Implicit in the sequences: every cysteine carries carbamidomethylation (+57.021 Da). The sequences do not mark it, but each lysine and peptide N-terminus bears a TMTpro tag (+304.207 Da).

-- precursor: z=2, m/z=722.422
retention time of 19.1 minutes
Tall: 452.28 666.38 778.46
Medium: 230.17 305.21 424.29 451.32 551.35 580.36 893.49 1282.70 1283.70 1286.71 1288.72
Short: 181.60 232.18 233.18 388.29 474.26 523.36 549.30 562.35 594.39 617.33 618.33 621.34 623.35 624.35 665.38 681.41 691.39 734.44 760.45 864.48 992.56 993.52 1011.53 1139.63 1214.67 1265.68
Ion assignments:
778.46  y4
666.38  b3
452.28  b1
451.32  y1
551.35  b2
424.29  a1
305.21  cleaved tag
893.49  y5
580.36  y2
992.56  y6
993.52  b6
681.41  y3
760.45  y4-H2O
523.36  a2
864.48  b5
562.35  y2-H2O
First choice: FVDPTEK (confidence 99%)
PTMs: only the fixed ones; Molecular formula: C54[13C]14H108N10[15N]4O19; Bonds covered: 6 of 6; From protein: Glycine--tRNA ligase (Gars1, Q9CZD3); Observed mass: 1442.829 Da

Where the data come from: The sample was taken from Mus musculus. Proteins were subjected to digestion with trypsin. The spectra come from Orbitrap Eclipse, and fragmentation was by HCD.